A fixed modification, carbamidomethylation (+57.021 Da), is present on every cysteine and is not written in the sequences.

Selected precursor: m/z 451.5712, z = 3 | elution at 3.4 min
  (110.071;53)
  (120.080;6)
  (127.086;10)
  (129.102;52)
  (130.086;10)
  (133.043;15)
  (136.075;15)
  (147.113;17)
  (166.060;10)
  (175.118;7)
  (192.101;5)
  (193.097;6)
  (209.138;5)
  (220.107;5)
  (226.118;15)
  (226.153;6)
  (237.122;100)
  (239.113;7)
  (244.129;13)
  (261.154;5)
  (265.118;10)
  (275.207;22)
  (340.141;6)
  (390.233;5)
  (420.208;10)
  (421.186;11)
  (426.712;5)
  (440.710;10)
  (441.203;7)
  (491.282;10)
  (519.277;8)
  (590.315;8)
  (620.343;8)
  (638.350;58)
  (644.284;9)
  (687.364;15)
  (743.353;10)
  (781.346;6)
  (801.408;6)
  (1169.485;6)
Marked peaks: 147.113 y1; 420.208 y4; 519.277 y5; 590.315 y6; 687.364 y7; 340.141 b3; 129.102 y1-H2O; 130.086 y1-NH3; 226.118 internal-VSG-H2O; 244.129 internal-VSG; 110.071 immonium H
ID: AMHTPKPAVSGEK
Assignment confidence: 99%
Modified residues: none; Formula: C58H97N17O18S; Calculated monoisotopic mass: 1351.6918 Da; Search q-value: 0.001; Observed mass: 1351.692 Da; Residues the ladder does not order: A1-H3, T4-K6, S10-E12

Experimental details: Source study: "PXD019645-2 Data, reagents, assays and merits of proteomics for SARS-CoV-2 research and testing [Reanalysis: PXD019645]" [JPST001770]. The study provides deep-scale proteomes of cell lines used in SARS-CoV-2 research (Calu-3, Caco-2, ACE2-transfected A549 and Vero E6) and follows proteome changes in Vero E6 cells on viral infection. It also builds spectral libraries for DIA and PRM assays of SARS-CoV-2 proteins. Protease: trypsin. Data acquired on Orbitrap Fusion Lumos.